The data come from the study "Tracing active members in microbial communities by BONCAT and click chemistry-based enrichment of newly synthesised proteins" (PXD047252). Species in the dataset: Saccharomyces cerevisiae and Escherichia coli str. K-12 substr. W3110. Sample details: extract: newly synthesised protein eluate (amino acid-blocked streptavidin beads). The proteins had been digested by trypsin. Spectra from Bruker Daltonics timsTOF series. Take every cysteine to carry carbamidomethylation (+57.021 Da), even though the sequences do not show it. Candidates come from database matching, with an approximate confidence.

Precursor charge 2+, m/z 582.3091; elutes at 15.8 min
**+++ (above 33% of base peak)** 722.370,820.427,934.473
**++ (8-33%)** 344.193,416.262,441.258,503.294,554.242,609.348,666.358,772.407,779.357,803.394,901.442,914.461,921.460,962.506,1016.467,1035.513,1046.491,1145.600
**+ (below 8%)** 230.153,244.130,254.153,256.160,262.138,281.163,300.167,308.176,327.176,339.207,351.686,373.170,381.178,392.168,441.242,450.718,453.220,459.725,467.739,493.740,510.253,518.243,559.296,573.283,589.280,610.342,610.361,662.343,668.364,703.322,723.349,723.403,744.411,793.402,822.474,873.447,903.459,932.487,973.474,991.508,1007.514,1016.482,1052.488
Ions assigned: 416.262 y4; 503.294 y5 +S; 666.358 y6 +Y; 820.427 y8 +PG; 934.473 y9 +N; 467.739 y9++; 1035.513 y10 +T; 230.153 b2 +KT; 344.193 b3 +N; 441.242 b4 +P; 932.487 b9; 803.394 y8-NH3; 914.461 b9-H2O
What it could be:
1. KTNPGYSAIGR | 99%
Modified residues: none
Calculated mass: 1162.6095 Da
Explained intensity: 41%
Organism: Escherichia coli